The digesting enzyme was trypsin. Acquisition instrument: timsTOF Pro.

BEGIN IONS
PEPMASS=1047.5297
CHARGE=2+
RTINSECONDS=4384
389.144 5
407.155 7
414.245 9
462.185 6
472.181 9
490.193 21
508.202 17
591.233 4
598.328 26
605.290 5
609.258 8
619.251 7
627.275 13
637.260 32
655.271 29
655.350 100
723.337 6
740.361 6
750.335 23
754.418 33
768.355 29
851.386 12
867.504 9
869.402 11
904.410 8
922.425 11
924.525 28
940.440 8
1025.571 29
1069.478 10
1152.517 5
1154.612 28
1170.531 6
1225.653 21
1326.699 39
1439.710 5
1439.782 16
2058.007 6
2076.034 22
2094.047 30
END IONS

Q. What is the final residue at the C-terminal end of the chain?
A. R = arginine.

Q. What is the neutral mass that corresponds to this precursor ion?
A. Neutral mass: 2093.045 Da; formula: (m/z − 1.00728) × 2.

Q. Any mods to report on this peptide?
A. Negative.

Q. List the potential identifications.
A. EYNTFITAETGLVGPSPAAR
Confidence: firm, 99%

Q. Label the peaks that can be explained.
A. 414.245: y4, 598.328: y6, 655.350: y7, 754.418: y8, 867.504: y9, 924.525: y10, 1025.571: y11, 1154.612: y12, 1225.653: y13, 1326.699: y14, 1439.782: y15, 407.155: b3, 508.202: b4, 655.271: b5, 768.355: b6, 869.402: b7, 940.440: b8, 1069.478: b9, 1170.531: b10, 1439.710: b13, 389.144: b3-H2O, 490.193: b4-H2O, 637.260: b5-H2O, 851.386: b7-H2O, 922.425: b8-H2O, 1152.517: b10-H2O, 627.275: a5, 740.361: a6, 2094.047: precursor

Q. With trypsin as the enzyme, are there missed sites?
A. No.

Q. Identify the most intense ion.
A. m/z 655.350 is y7: the last 7 residues (GPSPAAR), charge 1+.

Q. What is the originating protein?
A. Vitellogenin (LOC100136426, A0A1S3P927, Salmo salar), residues 1257 to 1276.

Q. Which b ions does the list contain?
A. b3, b4, b5, b6, b7, b8, b9, b10 and b13.